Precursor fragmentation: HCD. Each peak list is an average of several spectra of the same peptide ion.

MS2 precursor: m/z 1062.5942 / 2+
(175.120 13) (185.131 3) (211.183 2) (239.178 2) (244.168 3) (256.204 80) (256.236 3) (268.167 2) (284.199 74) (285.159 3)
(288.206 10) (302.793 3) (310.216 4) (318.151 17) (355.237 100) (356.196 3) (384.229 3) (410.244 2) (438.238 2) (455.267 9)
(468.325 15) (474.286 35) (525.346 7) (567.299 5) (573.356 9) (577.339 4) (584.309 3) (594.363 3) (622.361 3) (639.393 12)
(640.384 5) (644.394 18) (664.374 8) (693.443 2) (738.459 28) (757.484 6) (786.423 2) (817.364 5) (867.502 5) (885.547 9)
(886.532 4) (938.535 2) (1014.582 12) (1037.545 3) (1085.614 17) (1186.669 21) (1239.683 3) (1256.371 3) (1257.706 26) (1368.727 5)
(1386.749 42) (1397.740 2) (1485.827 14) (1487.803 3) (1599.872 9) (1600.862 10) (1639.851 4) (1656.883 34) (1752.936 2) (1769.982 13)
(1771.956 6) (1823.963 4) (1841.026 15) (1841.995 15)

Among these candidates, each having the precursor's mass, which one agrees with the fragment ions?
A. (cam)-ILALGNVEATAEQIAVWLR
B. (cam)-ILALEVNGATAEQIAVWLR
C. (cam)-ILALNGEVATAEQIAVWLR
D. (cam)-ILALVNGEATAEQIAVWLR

Pick A, (cam)-ILALGNVEATAEQIAVWLR. The b and y ions that match come to 26 for A, 20 for B, 22 for C and 22 for D.

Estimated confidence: 0.99
Peak labels: 175.12 is y1+; 288.21 is y2+; 474.29 is y3+; 573.36 is y4+; 644.39 is y5+; 757.48 is y6+; 885.55 is y7+; 1014.58 is y8+; 1085.61 is y9+; 1186.67 is y10+; 1257.71 is y11+; 1386.75 is y12+; 1485.83 is y13+; 1599.87 is y14+; 1656.88 is y15+; 1769.98 is y16+; 1841.03 is y17+; 284.20 is b2+; 355.24 is b3+; 468.33 is b4+; 525.35 is b5+; 639.39 is b6+; 738.46 is b7+; 867.50 is b8+; 938.54 is b9+; 1239.68 is b12+; 1368.73 is y12-H2O+; 1639.85 is y15-NH3+; 1752.94 is y16-NH3+; 1823.96 is y17-NH3+; 622.36 is b6-NH3+; 256.20 is a2+; 185.13 is internal LA; 285.16 is internal LGN; 356.20 is internal ALGN; 384.23 is internal LGNV; 1600.86 is y14+ isotope